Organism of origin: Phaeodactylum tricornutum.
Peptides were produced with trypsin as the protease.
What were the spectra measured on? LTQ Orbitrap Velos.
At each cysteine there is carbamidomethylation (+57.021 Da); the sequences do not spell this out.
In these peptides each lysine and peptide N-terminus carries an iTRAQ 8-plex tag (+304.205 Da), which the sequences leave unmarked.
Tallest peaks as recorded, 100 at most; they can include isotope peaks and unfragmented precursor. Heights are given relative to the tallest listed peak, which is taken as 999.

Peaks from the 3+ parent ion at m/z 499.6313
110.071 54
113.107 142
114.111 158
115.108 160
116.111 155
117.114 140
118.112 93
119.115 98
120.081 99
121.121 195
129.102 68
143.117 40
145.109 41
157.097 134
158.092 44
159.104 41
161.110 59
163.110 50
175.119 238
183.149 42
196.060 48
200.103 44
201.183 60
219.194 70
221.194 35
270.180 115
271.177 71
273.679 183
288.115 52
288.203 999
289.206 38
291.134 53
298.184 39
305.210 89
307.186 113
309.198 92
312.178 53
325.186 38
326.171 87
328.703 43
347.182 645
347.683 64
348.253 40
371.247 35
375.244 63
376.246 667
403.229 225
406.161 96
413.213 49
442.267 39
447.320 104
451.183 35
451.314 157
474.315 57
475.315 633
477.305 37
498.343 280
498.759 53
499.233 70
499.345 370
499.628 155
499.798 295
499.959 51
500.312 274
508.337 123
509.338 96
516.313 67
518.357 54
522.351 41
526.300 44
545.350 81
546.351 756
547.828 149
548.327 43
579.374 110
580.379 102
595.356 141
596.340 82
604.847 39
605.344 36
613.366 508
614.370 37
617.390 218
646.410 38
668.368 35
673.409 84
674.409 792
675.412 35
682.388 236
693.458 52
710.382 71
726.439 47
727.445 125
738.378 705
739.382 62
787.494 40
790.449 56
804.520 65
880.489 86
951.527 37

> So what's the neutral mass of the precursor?
The m/z less the proton mass (1.00728), all multiplied by 3, is 1495.872 Da.

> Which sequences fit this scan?
AVAAGLN(-17.03)PLDLR
Confidence in the match: probable

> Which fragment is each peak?
113.107: tag reporter
114.111: tag reporter
115.108: tag reporter
116.111: tag reporter
117.114: tag reporter
118.112: tag reporter
119.115: tag reporter
121.121: tag reporter
158.092: y1-NH3
175.119: y1
200.103: internal AAG
271.177: y2-NH3
288.203: y2
289.206: y2 M+1
298.184: y5-H2O(2+)
305.210: whole tag
307.186: y5(2+)
326.171: internal PLD
347.182: y6-NH3(2+)
347.683: y6-NH3(2+) M+1
348.253: a1
376.246: b1
403.229: y3
447.320: a2
475.315: b2
499.628: p(3+)
499.959: p(3+) M+1
516.313: y4
518.357: a3
546.351: b3
595.356: y5-H2O
596.340: y5-NH3
613.366: y5
614.370: y5 M+1
617.390: b4
674.409: b5
675.412: b5 M+1
710.382: y6
787.494: b6
880.489: y8
951.527: y9